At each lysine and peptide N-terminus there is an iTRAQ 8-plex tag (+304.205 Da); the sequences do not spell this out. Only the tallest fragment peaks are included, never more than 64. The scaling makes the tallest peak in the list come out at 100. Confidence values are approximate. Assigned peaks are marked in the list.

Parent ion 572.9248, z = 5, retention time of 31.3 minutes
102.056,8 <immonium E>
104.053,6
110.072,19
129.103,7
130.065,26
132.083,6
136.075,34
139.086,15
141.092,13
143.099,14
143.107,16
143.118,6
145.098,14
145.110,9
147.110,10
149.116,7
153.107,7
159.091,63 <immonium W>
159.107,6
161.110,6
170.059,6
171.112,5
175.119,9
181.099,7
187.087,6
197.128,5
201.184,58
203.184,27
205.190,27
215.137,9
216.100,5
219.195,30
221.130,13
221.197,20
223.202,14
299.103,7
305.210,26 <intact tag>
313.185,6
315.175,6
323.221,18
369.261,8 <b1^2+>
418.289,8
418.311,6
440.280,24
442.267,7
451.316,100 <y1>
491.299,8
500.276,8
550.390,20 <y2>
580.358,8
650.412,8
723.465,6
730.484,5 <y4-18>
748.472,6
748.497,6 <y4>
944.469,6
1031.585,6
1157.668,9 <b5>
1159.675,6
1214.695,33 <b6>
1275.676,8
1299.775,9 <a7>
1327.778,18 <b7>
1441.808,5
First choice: KGFSEGLWEIENNPTVK
Estimated confidence: fairly confident
Close rivals: none found
Theoretical neutral mass: 2859.5899 Da
Precursor error: -0.8 ppm
Share of listed intensity explained: 33%
From protein: PWWP domain-containing protein (HDGF, A0ABI7X5Q9)
Measured neutral mass: 2859.588 Da
Residues whose order the peaks leave open: G2-E5, W8-N13, P14-T15

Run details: Sample organism: Felis catus. Conditions of this sample: time: 7 days post-infection. Digestion protease: trypsin. The instrument was TripleTOF 5600.